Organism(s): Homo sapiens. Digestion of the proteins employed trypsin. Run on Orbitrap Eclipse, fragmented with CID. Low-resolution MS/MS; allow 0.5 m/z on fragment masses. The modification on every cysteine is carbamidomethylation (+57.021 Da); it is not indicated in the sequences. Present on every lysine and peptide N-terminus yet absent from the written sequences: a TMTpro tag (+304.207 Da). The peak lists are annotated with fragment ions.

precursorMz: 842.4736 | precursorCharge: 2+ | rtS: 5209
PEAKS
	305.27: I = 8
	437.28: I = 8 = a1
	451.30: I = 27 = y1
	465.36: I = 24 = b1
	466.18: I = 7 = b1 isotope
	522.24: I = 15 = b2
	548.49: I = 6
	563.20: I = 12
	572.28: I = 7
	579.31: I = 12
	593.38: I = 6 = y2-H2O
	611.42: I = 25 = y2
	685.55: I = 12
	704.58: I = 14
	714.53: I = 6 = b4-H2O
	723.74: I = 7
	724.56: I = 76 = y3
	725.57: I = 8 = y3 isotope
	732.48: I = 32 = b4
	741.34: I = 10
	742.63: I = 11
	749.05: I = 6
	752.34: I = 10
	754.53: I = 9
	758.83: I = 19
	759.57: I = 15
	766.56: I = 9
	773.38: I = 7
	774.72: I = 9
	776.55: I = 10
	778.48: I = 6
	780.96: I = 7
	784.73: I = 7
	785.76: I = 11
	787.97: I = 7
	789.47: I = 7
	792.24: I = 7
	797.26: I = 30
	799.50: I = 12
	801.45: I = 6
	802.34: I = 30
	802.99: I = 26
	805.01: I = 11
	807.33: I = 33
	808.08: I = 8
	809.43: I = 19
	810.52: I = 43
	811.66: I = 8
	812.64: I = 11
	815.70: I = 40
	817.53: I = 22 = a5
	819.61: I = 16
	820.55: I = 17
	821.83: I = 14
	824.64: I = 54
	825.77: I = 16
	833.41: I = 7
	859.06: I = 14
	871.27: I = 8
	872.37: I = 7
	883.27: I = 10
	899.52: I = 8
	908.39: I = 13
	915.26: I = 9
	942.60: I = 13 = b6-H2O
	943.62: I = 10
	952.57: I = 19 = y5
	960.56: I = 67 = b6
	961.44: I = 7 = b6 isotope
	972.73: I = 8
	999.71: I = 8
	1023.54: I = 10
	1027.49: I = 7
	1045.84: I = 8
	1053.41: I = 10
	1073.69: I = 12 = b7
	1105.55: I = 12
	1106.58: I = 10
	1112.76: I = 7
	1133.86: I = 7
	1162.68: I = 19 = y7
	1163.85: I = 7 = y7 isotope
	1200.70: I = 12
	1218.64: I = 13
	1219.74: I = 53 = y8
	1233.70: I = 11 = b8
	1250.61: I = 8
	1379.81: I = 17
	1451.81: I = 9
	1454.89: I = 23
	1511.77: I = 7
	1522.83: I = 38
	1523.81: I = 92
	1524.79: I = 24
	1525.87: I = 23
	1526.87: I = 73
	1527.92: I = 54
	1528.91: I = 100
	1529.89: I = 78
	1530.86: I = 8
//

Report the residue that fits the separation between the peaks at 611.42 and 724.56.
Measured gap 113.14 versus residue mass 113.08: a match to leucine or isoleucine (L/I).

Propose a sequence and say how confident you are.
CGPLIDLCK
Confidence: 98%

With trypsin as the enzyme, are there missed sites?
None were missed.

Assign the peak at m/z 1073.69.
The peak at m/z 1073.69 is the ion b7, which here means the first 7 residues (CGPLIDL), charge 1+.

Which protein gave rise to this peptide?
Threonine--tRNA ligase 2, cytoplasmic (TARS3, A2RTX5), residues 333 to 341.